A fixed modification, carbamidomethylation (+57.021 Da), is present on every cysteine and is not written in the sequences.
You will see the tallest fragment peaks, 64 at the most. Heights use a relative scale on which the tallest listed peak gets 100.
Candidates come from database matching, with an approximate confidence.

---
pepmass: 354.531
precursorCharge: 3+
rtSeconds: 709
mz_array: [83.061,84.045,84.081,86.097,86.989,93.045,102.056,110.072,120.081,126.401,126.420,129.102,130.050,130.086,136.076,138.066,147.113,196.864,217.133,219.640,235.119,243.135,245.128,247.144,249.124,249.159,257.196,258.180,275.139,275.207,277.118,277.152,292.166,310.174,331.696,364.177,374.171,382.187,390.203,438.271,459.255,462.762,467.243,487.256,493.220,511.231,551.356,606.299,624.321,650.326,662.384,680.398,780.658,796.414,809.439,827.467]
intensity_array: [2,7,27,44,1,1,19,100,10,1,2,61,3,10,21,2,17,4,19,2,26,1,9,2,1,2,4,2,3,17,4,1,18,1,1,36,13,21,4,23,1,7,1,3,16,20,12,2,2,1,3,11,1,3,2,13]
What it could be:
- HPFELYKK [0.99]
PTMs: none; Elemental formula: C52H76N12O12; Monoisotopic mass: 1060.5706 Da; Intensity explained: 95%; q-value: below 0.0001; Protein match: beta-galactosidase (SMACR_06980, A0A8S8ZLJ7); Neutral mass: 1060.571 Da
Peak annotations: 147.11 is y1; 275.21 is y2; 438.27 is y3; 219.64 is y3^2; 551.36 is y4; 680.40 is y5; 827.47 is y6; 462.76 is y7^2; 235.12 is b2; 382.19 is b3; 511.23 is b4; 624.32 is b5; 129.10 is y1-H2O; 130.09 is y1-NH3; 257.20 is y2-H2O; 258.18 is y2-NH3; 662.38 is y5-H2O; 331.70 is y5-H2O^2; 364.18 is b3-H2O; 493.22 is b4-H2O; 606.30 is b5-H2O; 217.13 is internal PF-CO; 243.14 is internal EL; 245.13 is internal PF; 249.12 is internal FE-CO; 249.16 is internal LY-CO; 277.12 is internal FE; 277.15 is internal LY; 292.17 is internal YK; 374.17 is internal PFE; 390.20 is internal FEL; 487.26 is internal PFEL; 84.05 is imm. E-H2O; 84.08 is imm. K-NH3; 86.10 is imm. L/I; 102.06 is imm. E; 110.07 is imm. H; 120.08 is imm. F; 136.08 is imm. Y

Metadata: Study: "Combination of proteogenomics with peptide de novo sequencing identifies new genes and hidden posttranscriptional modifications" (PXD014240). The sample was taken from Sordaria macrospora. For digestion, trypsin was used.